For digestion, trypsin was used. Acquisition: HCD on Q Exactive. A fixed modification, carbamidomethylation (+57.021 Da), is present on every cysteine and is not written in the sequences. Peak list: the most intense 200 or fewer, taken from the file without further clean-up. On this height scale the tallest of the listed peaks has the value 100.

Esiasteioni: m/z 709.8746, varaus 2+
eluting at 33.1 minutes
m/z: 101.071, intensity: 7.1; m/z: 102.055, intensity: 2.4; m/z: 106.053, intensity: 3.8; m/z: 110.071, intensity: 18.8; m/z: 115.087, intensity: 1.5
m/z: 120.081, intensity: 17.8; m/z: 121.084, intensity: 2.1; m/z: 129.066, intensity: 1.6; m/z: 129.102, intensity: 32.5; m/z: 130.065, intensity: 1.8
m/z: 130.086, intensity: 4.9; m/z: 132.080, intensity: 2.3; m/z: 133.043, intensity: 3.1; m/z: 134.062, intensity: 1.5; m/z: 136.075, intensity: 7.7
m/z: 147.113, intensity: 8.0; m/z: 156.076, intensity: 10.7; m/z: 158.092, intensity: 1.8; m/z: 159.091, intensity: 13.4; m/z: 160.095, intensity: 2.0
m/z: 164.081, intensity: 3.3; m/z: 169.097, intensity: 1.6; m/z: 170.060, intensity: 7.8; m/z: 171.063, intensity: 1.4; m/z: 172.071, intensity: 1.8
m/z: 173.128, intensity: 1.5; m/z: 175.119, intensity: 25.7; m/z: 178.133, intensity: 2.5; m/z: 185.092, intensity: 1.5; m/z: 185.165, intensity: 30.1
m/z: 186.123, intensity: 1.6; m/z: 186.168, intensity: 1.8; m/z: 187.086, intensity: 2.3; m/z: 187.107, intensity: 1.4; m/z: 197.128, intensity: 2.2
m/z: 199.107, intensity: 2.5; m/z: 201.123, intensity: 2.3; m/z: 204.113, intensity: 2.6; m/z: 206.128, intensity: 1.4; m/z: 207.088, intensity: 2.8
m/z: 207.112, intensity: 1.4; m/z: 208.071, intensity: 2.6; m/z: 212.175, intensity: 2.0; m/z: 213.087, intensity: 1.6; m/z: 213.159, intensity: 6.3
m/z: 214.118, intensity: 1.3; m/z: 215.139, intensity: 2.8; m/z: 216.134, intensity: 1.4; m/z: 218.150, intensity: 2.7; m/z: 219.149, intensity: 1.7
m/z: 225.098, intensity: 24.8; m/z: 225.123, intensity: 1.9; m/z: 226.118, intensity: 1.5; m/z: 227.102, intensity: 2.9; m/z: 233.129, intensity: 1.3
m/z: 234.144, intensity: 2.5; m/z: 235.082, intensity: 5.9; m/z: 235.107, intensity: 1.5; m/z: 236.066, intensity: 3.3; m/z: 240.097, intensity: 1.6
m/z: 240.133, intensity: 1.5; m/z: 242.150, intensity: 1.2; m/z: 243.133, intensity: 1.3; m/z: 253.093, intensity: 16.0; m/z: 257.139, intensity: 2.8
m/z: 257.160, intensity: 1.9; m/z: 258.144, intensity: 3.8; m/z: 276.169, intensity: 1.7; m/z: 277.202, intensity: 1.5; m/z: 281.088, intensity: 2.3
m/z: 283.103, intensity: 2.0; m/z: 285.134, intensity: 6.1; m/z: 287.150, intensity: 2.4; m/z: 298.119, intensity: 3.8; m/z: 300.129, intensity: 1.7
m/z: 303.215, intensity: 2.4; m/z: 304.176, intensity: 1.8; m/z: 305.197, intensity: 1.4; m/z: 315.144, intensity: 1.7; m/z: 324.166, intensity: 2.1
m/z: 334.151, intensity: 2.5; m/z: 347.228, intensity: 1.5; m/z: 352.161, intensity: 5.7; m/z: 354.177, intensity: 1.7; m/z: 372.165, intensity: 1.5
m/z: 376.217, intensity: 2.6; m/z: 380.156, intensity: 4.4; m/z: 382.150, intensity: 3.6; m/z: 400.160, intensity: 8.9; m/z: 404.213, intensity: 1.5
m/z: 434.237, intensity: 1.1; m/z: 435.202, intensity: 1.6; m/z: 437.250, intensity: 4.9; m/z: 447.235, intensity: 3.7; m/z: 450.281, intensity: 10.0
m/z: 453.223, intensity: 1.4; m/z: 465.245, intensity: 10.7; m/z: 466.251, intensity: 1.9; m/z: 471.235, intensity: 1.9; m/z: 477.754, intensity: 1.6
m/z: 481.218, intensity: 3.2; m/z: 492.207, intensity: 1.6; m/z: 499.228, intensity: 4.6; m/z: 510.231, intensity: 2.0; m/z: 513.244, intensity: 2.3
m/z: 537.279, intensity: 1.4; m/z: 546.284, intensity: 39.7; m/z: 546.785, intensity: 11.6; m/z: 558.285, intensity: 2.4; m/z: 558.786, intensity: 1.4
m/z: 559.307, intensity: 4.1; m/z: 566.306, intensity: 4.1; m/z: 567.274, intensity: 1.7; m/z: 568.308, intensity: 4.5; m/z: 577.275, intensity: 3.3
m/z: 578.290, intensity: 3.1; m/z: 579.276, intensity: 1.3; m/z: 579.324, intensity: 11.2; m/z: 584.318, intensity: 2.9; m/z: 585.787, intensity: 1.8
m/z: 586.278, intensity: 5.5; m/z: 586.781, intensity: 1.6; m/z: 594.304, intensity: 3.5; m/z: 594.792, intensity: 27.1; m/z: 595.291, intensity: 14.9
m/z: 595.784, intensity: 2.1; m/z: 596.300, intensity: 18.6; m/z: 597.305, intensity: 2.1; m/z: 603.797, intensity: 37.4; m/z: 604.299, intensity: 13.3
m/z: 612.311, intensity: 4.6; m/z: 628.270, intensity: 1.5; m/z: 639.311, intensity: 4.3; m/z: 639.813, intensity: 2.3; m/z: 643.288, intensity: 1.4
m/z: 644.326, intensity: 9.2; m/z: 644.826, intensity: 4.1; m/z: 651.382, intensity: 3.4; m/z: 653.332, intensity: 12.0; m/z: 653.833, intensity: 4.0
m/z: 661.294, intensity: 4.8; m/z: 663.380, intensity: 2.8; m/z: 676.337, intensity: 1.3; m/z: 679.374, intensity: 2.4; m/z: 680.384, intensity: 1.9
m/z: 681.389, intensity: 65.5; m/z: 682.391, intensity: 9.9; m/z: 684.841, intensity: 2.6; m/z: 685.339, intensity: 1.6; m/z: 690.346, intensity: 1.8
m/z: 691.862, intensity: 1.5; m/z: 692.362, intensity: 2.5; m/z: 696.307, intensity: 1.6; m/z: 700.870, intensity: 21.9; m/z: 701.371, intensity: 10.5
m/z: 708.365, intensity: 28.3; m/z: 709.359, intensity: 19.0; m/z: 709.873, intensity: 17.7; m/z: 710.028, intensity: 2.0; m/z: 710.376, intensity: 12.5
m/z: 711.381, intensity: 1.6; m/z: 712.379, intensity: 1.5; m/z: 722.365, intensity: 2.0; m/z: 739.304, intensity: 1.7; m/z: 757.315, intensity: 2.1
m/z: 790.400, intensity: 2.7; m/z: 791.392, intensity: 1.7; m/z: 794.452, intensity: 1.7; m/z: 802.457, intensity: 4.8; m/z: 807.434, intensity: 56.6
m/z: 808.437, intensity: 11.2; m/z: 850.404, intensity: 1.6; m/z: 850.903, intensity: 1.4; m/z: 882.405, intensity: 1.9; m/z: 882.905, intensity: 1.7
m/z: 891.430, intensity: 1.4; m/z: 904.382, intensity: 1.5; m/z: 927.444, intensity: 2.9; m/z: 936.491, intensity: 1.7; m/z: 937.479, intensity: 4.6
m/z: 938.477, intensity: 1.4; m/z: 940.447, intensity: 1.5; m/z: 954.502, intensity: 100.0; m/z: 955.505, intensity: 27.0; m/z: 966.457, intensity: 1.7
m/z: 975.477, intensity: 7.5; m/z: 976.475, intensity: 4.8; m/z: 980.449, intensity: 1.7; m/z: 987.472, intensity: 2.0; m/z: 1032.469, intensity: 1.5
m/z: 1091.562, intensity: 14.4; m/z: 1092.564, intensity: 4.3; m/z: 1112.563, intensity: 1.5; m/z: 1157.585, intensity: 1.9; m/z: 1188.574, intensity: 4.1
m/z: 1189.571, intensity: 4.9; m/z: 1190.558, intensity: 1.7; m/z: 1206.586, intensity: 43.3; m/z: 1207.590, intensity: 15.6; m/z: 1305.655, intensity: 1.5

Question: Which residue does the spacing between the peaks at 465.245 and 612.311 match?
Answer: The distance between the peaks is 147.066, which fits the residue mass of phenylalanine (F), 147.068.

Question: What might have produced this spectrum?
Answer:
* LVS(+27.99)HFVEEFKR, 90%

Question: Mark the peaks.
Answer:
y1	175.12
y2	303.22
y3	450.28
y4	579.32
y6	807.43
y7	954.50
y7(2+)	477.75
y8	1091.56
y8(2+)	546.28
y9	1206.59
y9(2+)	603.80
y10	1305.66
y10(2+)	653.33
b2	213.16
b4	465.25
b5	612.31
y1-NH3	158.09
y6-NH3	790.40
y7-H2O	936.49
y7-NH3	937.48
y8-H2O(2+)	537.28
y9-H2O	1188.57
y9-NH3	1189.57
y9-H2O(2+)	594.79
y10-H2O(2+)	644.33
b4-H2O	447.24
b5-H2O	594.30
a2	185.17
a4	437.25
a5	584.32
precursor-H2O(2+)	700.87
precursor(2+)	709.87
internal-S(+27.99)H-CO	225.10
internal-S(+27.99)H-H2O	235.08
internal-S(+27.99)H	253.09
internal-HF-CO	257.14
internal-FK	276.17
internal-HF	285.13
internal-VS(+27.99)H-H2O	334.15
internal-VS(+27.99)H	352.16
internal-S(+27.99)HF-H2O	382.15
internal-S(+27.99)HF	400.16
internal-VS(+27.99)HF	499.23
internal-HFVE	513.24
imm. E	102.06
imm. H	110.07
imm. F	120.08
imm. F+i	121.08
a2+i	186.17
b4+i	466.25
y8(2+)+i	546.79
y9-H2O(2+)+i	595.29
y9(2+)+i	604.30
y10-H2O(2+)+i	644.83
y10(2+)+i	653.83
precursor-H2O(2+)+i	701.37
precursor(2+)+i	710.38
y6+i	808.44
y7-NH3+i	938.48
y7+i	955.51
y8+i	1092.56
y9+i	1207.59

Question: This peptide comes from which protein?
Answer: Heat shock 70 kDa protein 1-like (HSPA1L, P34931), residues 239 to 249.

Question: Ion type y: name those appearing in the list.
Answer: y1, y2, y3, y4, y6, y7, y8, y9 and y10.

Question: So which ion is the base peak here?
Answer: The ion y7 gives the peak at m/z 954.502; it corresponds to the last 7 residues (FVEEFKR), charge 1+.

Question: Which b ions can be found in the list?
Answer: b2, b4 and b5.